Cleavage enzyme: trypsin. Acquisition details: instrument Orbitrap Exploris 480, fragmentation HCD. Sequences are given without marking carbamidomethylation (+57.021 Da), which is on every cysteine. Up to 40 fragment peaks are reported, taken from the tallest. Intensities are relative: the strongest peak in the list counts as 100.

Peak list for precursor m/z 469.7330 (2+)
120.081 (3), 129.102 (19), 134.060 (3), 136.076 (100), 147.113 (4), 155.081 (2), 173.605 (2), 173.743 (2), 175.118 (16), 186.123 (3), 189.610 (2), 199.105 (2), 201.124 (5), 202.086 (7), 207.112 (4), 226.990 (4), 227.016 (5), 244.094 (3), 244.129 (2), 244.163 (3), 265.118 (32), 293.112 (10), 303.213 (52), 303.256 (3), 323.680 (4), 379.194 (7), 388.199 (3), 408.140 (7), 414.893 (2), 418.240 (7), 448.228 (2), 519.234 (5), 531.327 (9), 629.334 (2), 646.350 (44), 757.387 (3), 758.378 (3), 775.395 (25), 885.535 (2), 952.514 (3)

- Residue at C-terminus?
  Arginine (R).

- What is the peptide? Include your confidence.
  YEDIDKR
ID confidence: 0.99

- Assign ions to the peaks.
  y1 175.118, y2 303.213, y3 418.240, y4 531.327, y5 646.350, y5^2+ 323.680, y6 775.395, y6^2+ 388.199, b2 293.112, b3 408.140, y6-H2O 757.387, y6-H2O^2+ 379.194, a2 265.118, int. DK 244.129, immonium Y 136.076

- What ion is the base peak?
  Peak m/z 136.076 -> immonium Y: the immonium ion of tyrosine.